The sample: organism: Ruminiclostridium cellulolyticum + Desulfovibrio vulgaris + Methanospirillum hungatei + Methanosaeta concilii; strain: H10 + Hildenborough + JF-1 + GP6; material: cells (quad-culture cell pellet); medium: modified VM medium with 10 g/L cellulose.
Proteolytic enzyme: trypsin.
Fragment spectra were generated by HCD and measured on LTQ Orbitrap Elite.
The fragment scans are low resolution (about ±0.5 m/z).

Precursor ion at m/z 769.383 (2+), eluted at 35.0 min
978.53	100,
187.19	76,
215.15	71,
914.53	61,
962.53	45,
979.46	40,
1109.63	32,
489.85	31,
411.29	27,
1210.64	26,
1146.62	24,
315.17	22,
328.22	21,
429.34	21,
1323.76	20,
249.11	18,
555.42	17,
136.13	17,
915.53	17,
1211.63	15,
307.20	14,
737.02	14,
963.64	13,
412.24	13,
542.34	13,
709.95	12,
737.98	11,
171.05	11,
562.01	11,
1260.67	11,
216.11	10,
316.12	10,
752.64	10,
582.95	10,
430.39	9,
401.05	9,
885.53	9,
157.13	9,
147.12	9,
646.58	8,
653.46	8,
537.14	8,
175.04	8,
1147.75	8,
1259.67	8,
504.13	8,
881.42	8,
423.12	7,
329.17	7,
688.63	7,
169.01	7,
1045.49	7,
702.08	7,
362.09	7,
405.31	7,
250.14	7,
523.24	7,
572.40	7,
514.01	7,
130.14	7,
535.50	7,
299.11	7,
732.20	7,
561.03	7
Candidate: TILTMPETM[+15.9949]SIER
P(correct): 99%
Modified residues: oxidation on M9 | Chemical formula: C64H112N16O23S2 | Theoretical neutral mass: 1536.7528 Da | Taxon: Ruminiclostridium cellulolyticum | Neutral mass: 1536.751 Da | Order not shown by the fragments: T1-I2, T8-M9, S10-E12
Annotation: 157.13 (y1-H2O); 175.04 (y1); 187.19 (a2); 215.15 (b2); 328.22 (b3); 411.29 (b4-H2O); 429.34 (b4); 489.85 (y8^2); 504.13 (y4); 542.34 (b5-H2O); 555.42 (y9^2); 653.46 (y11-H2O^2); 709.95 (y12-H2O^2); 752.64 (y6); 881.42 (y7); 978.53 (y8); 979.46 (y8+i); 1109.63 (y9); 1210.64 (y10); 1211.63 (y10+i); 1323.76 (y11)